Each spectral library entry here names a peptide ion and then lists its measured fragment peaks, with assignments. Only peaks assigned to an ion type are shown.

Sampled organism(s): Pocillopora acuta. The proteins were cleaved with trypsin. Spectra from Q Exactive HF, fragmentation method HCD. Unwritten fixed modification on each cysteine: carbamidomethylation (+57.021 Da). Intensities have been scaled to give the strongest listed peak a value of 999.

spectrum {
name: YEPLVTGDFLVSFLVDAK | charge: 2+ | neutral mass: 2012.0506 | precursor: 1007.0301
mz	Relative intensity	label
147.112	160	y1
183.149	584	internal PL-28
187.108	201	internal VS
201.123	194	y2-17
211.144	999	internal PL
218.150	185	y2
265.118	206	a2
293.113	337	b2
310.212	464	internal PLV
333.177	187	y3
390.164	136	b3
411.261	116	internal PLVT
432.245	147	y4
475.256	102	a4
503.249	111	b4
545.334	137	y5
583.308	122	internal PLVTGD
602.318	125	b5
692.394	114	y6
779.433	370	y7
860.979	186	y16(2+)
878.504	244	y8
991.589	163	y9
1138.654	170	y10
1253.681	140	y11
1310.704	453	y12
1411.745	857	y13
1510.819	396	y14
1720.939	91	y16
}
Probability correct: 99%

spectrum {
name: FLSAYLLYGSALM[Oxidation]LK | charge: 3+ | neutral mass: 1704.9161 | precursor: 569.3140
mz	Relative intensity	label
120.081	679	imm(F)
129.102	157	y1-18
130.086	55	y1-17
136.076	999	imm(Y)
147.113	108	y1
221.092	56	internal YG
233.164	220	a2
249.159	48	internal YL-28
260.198	66	y2
261.159	115	b2
277.154	62	internal YL
322.139	134	internal SAY
343.233	46	y3-64
348.192	72	b3
407.231	117	y3
435.223	109	internal LSAY
520.316	125	y4
554.298	59	a5
564.277	87	b5-18
582.289	81	b5
591.352	79	y5
614.389	61	y6-64
635.351	51	y11-18(2+)
661.355	65	y6-17
671.409	260	y7-64
677.370	72	b6-18
678.382	132	y6
695.376	89	b6
735.407	359	y7
834.470	153	y8-64
898.469	185	y8
}
Probability correct: 99%

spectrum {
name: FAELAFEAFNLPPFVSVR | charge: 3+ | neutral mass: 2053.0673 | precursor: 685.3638
mz	Relative intensity	label
175.119	89	y1
183.150	32	internal LP-28
191.119	101	a2
200.141	38	internal NL-28
211.145	28	internal LP
215.140	40	internal EL-28
217.135	31	internal PF-28
219.113	130	b2
228.135	29	internal NL
243.135	29	internal EL
245.130	43	internal PF
262.120	41	internal FN
274.188	44	y2
277.118	33	internal FE
314.173	41	internal AEL
333.156	31	internal AFN
348.155	131	b3
352.707	92	y6(2+)
401.234	352	y7(2+)
419.193	48	internal AFEA
460.291	54	y4
461.241	26	b4
504.281	37	a5
514.269	26	b5-18
532.276	63	b5
607.356	54	y5
679.350	52	b6
704.410	389	y6
784.442	53	y7-17
801.462	999	y7
808.383	67	b7
879.432	90	b8
914.552	77	y8
1026.508	36	b9
1028.588	70	y9
1175.661	35	y10
1246.691	27	y11
}
Probability correct: 99%

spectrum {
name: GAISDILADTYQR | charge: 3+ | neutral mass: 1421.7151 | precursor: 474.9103
mz	Relative intensity	label
101.071	301	a2
129.066	112	b2
136.076	575	imm(Y)
158.092	134	y1-17
175.119	999	y1
242.149	155	b3
303.178	119	y2
316.149	261	internal ISD
444.208	171	b5
466.240	220	y3
557.289	128	b6
567.288	365	y4
682.314	355	y5
735.338	140	y6-18
753.352	431	y6
866.432	143	y7
}
Probability correct: 99%

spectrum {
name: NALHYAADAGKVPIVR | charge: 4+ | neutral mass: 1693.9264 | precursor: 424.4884
mz	Relative intensity	label
136.076	98	imm(Y)
158.092	97	a2
159.076	55	internal AD-28
175.119	123	y1
183.148	66	internal PI-28
186.088	29	b2
186.123	185	internal GK
187.072	61	internal AD
211.144	27	internal PI
242.665	173	y4(2+)
251.151	62	internal LH
257.160	70	y2-17
274.187	129	y2
285.192	31	internal GKV
301.129	36	internal HY
322.187	38	internal ALH
356.228	82	internal AGKV
384.757	68	y7(2+)
387.272	79	y3
414.213	20	internal LHY
420.276	130	y8(2+)
466.263	33	y13(3+)
467.294	31	y4-17
477.790	158	y9(2+)
484.324	999	y4
485.250	21	internal ALHY
513.308	95	y10(2+)
548.828	38	y11(2+)
583.391	249	y5
630.361	43	y12(2+)
630.857	45	y12(2+) M+1
698.891	19	y13(2+)
711.487	44	y6
768.509	68	y7
839.542	21	y8
}
Probability correct: 99%